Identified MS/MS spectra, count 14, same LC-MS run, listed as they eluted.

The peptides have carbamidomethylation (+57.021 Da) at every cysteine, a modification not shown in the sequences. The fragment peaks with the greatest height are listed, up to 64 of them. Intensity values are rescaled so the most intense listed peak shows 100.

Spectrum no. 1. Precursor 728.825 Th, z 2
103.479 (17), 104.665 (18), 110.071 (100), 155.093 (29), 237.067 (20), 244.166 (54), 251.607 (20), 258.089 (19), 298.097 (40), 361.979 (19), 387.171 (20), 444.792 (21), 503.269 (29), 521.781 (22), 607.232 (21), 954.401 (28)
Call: HCYNLEHVCPK (90%)
Mods: only the fixed ones; Calculated mass: 1455.6387 Da; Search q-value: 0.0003; Observed mass: 1455.635 Da
Marked peaks: 110.071 H immonium, 244.166 y2, 258.089 int CP, 298.097 b2, 387.171 y3-NH3, 503.269 y4, 954.401 b7

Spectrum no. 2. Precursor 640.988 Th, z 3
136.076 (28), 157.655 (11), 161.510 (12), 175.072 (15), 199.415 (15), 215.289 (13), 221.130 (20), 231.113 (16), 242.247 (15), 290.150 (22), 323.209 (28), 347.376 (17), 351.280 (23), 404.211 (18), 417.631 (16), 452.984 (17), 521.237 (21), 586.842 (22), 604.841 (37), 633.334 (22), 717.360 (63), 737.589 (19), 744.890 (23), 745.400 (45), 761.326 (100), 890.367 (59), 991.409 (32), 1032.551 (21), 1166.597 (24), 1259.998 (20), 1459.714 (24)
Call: SSGSNPPKPPAPSPVVCDK (90%)
Mods: only the fixed ones; Calculated mass: 1919.9411 Da; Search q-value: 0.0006; Observed mass: 1919.942 Da
Marked peaks: 175.072 b2, 521.237 y4, 717.360 y6, 744.890 y14^2, 1166.597 y11

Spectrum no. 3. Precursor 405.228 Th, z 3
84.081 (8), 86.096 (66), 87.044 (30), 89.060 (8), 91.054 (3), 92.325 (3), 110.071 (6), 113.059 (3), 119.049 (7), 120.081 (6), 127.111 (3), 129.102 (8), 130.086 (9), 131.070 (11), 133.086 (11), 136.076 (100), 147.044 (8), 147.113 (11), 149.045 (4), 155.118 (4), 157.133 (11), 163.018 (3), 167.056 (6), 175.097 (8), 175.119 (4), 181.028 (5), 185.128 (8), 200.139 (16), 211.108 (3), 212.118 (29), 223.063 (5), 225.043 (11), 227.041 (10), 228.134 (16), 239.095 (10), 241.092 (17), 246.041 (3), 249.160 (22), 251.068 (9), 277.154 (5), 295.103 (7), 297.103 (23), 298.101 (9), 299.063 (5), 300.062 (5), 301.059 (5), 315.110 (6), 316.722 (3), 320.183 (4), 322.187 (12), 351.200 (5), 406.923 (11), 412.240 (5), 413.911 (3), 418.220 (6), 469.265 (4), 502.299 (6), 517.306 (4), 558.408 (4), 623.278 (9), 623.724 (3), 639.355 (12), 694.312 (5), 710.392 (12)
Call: YLNLAHNQLK (99%)
Mods: none; Calculated mass: 1212.6615 Da; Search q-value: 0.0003; Observed mass: 1212.662 Da
Marked peaks: 84.081 K-NH3 immonium, 86.096 L/I immonium, 110.071 H immonium, 129.102 y1-H2O, 130.086 y1-NH3, 136.076 Y immonium, 147.113 y1, 249.160 a2, 277.154 b2, 320.183 y5^2, 322.187 int LAH, 412.240 y7^2, 469.265 y8^2, 502.299 y4, 639.355 y5, 710.392 y6

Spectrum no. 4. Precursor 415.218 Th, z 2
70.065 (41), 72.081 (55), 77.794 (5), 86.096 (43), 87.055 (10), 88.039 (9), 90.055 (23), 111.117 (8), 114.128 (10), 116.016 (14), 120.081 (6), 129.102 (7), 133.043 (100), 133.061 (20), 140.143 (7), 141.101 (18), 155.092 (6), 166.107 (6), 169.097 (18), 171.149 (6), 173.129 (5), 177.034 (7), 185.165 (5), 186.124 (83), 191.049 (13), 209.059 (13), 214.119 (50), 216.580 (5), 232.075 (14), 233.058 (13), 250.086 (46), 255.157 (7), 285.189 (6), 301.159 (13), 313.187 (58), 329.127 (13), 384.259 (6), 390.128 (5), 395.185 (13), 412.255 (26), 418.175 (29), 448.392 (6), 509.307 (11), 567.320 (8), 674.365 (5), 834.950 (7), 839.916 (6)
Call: NVVVPACA (99%)
Mods: only the fixed ones; Calculated mass: 828.4164 Da; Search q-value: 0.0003; Observed mass: 828.421 Da
Marked peaks: 70.065 P immonium, 72.081 V immonium, 87.055 a1, 90.055 y1, 133.043 C(cam) immonium, 141.101 int PA-CO, 169.097 int PA, 186.124 a2, 214.119 b2, 232.075 y2-H2O, 250.086 y2, 285.189 a3, 313.187 b3, 329.127 int PAC, 384.259 a4, 412.255 b4, 418.175 y4, 509.307 b5

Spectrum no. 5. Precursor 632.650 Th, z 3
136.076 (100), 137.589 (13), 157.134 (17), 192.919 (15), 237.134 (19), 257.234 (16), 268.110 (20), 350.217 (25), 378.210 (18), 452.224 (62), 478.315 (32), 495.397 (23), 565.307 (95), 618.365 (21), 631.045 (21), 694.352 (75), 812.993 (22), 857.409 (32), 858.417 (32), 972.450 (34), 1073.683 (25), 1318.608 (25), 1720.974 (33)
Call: KIHVPEGYDYELYNR (90%)
Mods: none; Calculated mass: 1894.9214 Da; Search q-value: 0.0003; Protein match: UDP-arabinopyranose mutase 2 (RGP2, Q9LFW1); Location: 58-72; Observed mass: 1894.928 Da
Marked peaks: 136.076 Y immonium, 237.134 int HV, 350.217 int IHV, 452.224 y3, 478.315 b4, 565.307 y4, 694.352 y5, 857.409 y6, 858.417 y6 M+1, 972.450 y7

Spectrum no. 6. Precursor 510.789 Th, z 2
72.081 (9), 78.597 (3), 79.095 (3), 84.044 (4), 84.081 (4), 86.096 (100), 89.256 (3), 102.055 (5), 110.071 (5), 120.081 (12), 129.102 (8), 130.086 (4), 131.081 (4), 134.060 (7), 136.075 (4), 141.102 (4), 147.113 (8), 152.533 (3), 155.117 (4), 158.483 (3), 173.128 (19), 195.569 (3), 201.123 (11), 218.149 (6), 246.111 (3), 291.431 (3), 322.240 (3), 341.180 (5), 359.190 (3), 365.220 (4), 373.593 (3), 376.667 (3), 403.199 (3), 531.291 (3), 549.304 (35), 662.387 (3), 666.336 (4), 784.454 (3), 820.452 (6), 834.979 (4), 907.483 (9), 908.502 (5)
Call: LSGTIPSFAK (99%)
Mods: none; Calculated mass: 1019.5651 Da; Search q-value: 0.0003; Observed mass: 1019.563 Da
Marked peaks: 84.081 K-NH3 immonium, 86.096 L/I immonium, 120.081 F immonium, 129.102 y1-H2O, 130.086 y1-NH3, 147.113 y1, 173.128 a2, 201.123 b2, 218.149 y2, 341.180 b4-H2O, 359.190 b4, 365.220 y3, 403.199 int PSFA, 531.291 y5-H2O, 549.304 y5, 662.387 y6, 820.452 y8, 907.483 y9

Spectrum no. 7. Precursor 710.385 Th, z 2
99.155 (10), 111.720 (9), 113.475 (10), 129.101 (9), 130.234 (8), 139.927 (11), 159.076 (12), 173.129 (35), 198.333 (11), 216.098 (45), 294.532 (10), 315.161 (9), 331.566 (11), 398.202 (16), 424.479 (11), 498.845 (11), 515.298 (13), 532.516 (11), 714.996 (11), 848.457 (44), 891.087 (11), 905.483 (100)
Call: SALSRFWHFLR (90%)
Mods: none; Calculated mass: 1418.7571 Da; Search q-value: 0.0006; Observed mass: 1418.755 Da
Marked peaks: 159.076 b2, 515.298 b5, 848.457 b7, 905.483 y6

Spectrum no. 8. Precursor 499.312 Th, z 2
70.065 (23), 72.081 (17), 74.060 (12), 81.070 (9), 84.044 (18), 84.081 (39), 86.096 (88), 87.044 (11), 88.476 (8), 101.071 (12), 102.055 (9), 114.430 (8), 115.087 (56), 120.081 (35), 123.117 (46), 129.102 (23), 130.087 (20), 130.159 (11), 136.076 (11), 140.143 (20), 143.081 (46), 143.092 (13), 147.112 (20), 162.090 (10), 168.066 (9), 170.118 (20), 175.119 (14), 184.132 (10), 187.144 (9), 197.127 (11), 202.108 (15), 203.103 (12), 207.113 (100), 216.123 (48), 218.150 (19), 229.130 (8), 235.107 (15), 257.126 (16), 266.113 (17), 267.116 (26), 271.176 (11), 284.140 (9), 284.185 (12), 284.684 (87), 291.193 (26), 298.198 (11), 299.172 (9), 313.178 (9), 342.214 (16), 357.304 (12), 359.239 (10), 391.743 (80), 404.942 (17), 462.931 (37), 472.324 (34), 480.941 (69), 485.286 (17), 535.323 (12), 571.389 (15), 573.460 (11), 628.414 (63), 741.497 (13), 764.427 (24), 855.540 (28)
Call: AAGGLGVIIAR (99%)
Mods: none; Calculated mass: 996.6080 Da; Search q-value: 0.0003; Observed mass: 996.609 Da
Marked peaks: 72.081 V immonium, 86.096 L/I immonium, 115.087 a2, 143.081 b2, 175.119 y1, 229.130 y2-NH3, 257.126 b4, 299.172 int AGGL, 342.214 y3-NH3, 359.239 y3, 472.324 y4, 571.389 y5, 628.414 y6, 741.497 y7, 855.540 y9

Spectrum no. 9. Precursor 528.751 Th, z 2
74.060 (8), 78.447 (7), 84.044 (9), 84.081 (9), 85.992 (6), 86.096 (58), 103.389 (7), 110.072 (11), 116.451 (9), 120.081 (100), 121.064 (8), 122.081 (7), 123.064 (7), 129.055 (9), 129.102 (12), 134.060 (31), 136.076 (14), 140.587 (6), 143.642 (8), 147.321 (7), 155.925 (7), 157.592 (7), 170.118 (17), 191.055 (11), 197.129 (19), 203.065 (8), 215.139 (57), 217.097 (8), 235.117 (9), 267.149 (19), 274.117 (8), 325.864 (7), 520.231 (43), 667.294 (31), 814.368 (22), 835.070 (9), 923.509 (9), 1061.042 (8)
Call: EIFFACNR (90%)
Mods: only the fixed ones; Calculated mass: 1055.4859 Da; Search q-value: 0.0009; Protein match: Bifunctional inhibitor/lipid-transfer protein/seed storage 2S albumin superfamily protein (At4g22490, Q9SUX0); Location: 101-108; Observed mass: 1055.487 Da
Marked peaks: 84.044 E-H2O immonium, 86.096 L/I immonium, 120.081 F immonium, 215.139 a2, 520.231 y4, 667.294 y5, 814.368 y6

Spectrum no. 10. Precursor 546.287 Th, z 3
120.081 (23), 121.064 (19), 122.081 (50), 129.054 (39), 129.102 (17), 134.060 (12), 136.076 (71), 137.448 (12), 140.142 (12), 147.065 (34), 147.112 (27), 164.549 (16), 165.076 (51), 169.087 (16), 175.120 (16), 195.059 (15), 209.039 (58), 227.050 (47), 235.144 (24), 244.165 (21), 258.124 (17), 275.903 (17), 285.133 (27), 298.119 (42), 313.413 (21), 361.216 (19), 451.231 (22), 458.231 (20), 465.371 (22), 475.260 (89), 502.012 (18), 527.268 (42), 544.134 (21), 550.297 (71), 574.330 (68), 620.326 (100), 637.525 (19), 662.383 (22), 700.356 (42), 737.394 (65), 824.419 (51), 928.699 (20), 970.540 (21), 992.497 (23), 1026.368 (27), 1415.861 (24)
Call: KEELAELSYVNSVR (99%)
Mods: none; Calculated mass: 1635.8468 Da; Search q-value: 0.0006; Observed mass: 1635.839 Da
Marked peaks: 121.064 b2-NH3^2, 136.076 Y immonium, 175.120 y1, 361.216 y3, 458.231 y4-NH3, 475.260 y4, 574.330 y5, 700.356 b6, 737.394 y6, 824.419 y7

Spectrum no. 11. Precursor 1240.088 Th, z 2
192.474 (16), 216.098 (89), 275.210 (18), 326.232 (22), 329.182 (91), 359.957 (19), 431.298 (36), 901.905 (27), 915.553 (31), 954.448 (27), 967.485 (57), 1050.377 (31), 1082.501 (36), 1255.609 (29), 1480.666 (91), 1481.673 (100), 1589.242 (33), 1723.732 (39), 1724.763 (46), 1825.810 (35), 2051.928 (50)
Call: SQLVGGLTGGEPWDDGSNYDGVKK (90%)
Mods: none; Calculated mass: 2478.1663 Da; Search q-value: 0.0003; Observed mass: 2478.161 Da
Marked peaks: 216.098 b2, 275.210 y2, 329.182 b3, 431.298 y4, 967.485 y9, 1082.501 y10, 1480.666 y13, 1481.673 y13 M+1, 2051.928 y20

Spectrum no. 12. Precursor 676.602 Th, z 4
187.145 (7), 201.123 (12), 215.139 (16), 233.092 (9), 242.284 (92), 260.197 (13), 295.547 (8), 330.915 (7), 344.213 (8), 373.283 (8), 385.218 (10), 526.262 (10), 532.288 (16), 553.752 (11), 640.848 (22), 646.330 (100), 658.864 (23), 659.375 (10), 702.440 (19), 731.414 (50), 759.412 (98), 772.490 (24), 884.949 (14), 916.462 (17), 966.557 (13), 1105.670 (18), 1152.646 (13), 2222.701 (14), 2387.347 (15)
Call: RVEFNIISGTSM(ox)SCPHVSGLAALLK (90%)
Mods: oxidation on M12; Calculated mass: 2702.3884 Da; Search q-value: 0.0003; Observed mass: 2702.379 Da
Marked peaks: 187.145 y3^2, 201.123 int IS, 260.197 y2, 373.283 y3, 385.218 b3, 532.288 b4, 646.330 b5, 731.414 a6, 759.412 b6, 772.490 y8, 916.462 y18^2, 1105.670 y11

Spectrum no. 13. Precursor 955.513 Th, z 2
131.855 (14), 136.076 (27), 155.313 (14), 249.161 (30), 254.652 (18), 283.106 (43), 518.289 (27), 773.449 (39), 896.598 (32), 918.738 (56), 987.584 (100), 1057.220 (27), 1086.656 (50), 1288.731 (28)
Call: LYDTETTVLTALANSGIK (90%)
Mods: none; Calculated mass: 1909.0044 Da; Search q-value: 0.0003; Observed mass: 1909.011 Da
Marked peaks: 136.076 Y immonium, 249.161 a2, 518.289 y5, 773.449 y8, 987.584 y10, 1086.656 y11, 1288.731 y13

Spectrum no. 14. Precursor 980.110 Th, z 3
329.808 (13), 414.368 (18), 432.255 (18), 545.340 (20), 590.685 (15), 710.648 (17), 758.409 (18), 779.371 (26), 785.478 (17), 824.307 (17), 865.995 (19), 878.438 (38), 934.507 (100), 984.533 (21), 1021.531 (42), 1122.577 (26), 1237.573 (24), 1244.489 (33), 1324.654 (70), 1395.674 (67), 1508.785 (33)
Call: CSYQSFDVEQWLASDTSPYELSAVR (90%)
Mods: only the fixed ones; Calculated mass: 2937.3127 Da; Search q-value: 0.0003; Observed mass: 2937.308 Da
Marked peaks: 432.255 y4, 545.340 y5, 934.507 y8, 1021.531 y9, 1122.577 y10, 1244.489 b10, 1395.674 y13

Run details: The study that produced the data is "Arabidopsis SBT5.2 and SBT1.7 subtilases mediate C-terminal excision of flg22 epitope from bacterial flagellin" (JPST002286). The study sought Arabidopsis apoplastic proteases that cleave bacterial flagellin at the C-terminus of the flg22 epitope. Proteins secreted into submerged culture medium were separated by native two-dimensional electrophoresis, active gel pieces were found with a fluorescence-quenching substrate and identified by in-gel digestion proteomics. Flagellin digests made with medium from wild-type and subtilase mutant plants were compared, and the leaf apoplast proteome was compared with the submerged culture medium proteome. Experimental condition: organism: Arabidopsis thaliana; strain: Columbia; material: native 2D gel piece of submerged culture medium; genotype: wild type; medium: B5 liquid medium with 1% sucrose; extract: in-gel Lys-C/trypsin digest. Peptides were generated by digestion with trypsin. Data were collected with HCD fragmentation on Q Exactive.